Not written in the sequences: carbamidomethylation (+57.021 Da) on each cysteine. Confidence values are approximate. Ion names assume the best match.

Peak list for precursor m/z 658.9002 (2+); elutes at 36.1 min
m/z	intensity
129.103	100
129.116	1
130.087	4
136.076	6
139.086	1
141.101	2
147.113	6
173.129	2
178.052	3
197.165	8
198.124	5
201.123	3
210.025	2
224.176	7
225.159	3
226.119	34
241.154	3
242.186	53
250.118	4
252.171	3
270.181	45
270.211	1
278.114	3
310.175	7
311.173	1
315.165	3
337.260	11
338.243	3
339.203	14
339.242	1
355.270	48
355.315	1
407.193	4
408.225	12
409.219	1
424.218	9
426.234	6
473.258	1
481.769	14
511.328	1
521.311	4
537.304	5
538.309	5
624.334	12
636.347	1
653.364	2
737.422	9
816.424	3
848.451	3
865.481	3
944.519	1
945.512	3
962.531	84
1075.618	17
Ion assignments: y1 +K 147.11, y2 +Y 310.18, y3 +N 424.22, y4 +I 537.30, y5 +S 624.33, y6 +I 737.42, y7 +Q 865.48, y8 +P 962.53, y8++ 481.77, y9 +I 1075.62, y9++ 538.31, b2 +IK 242.19, b3 +I 355.27, y1-H2O 129.10, y1-NH3 130.09, y3-NH3 407.19, y7-NH3 848.45, y8-H2O 944.52, y8-NH3 945.51, y8-NH3++ 473.26, b2-H2O 224.18, b2-NH3 225.16, b3-H2O 337.26, b3-NH3 338.24, internal-IS-CO 173.13, internal-PQ-CO 198.12, internal-IS 201.12, internal-PQ 226.12, internal-NY-CO 250.12, internal-NY 278.11, internal-SIN 315.17, internal-IPQ 339.20, internal-PQIS 426.23, internal-PQISIN 653.36, immonium Y 136.08
Best candidate: IKIPQISINYK - 0.99
Mass error: -0.4 ppm; Share of listed intensity explained: 84%; Backbone bonds with an ion: 9 of 10; Measured neutral mass: 1315.786 Da; Order not fixed by the main ion series: I1-K2

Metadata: The sample is from Dictyostelium discoideum. Sample conditions: strain: AX3; genotype: wild type; treatment: immunoprecipitation with anti-O-Ser-fucose antibody; extract: anti-FOS immunoprecipitate. The peptides result from digestion with trypsin. Acquisition: HCD on Q Exactive Plus.